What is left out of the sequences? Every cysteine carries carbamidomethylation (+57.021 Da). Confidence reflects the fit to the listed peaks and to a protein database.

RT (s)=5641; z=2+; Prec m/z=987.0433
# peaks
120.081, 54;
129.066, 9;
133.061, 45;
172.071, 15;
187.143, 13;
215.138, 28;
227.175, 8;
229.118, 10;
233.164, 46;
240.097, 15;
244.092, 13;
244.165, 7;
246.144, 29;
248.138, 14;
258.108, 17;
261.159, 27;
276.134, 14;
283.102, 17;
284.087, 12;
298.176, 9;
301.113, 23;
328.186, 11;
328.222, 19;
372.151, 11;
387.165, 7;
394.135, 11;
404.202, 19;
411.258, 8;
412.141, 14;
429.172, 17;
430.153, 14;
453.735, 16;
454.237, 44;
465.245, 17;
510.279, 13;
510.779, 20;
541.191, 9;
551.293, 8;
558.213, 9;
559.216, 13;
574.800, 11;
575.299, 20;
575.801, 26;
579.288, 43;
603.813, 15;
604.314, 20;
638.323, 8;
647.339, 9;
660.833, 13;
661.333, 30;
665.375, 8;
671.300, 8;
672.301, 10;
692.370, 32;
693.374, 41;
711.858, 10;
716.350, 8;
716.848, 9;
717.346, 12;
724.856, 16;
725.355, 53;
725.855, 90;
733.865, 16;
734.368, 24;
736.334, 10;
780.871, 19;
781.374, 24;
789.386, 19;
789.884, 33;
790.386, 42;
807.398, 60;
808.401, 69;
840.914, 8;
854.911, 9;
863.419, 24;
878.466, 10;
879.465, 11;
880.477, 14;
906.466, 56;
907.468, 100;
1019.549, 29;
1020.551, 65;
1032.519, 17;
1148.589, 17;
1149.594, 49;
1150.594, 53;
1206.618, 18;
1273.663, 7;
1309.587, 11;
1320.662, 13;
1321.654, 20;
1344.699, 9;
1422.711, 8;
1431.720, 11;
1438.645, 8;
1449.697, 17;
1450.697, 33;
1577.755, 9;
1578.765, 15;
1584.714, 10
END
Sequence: TILLTSAQLSSDVAVETPK [uncertain]
What each peak is: 187.143 a2 | 215.138 b2 | 244.165 y2 | 328.186 y3-NH3 | 328.222 b3 | 1032.519 y10 | 1273.663 y12 | 1344.699 y13 | 1431.720 y14

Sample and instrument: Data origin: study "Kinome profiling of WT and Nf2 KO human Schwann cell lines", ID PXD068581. The material is from Homo sapiens. Recorded for this sample: strain: hTERT ipn02.3 2lambda Schwann cell line; material: cultured Schwann cells; genotype: NF2 knockout; clone: NF2 knockout clone 3; medium: DMEM with 10% fetal bovine serum; extract: multiplexed kinase inhibitor bead (MIB) enrichment. enzyme=trypsin. How were the spectra acquired? On Q Exactive HF, using HCD.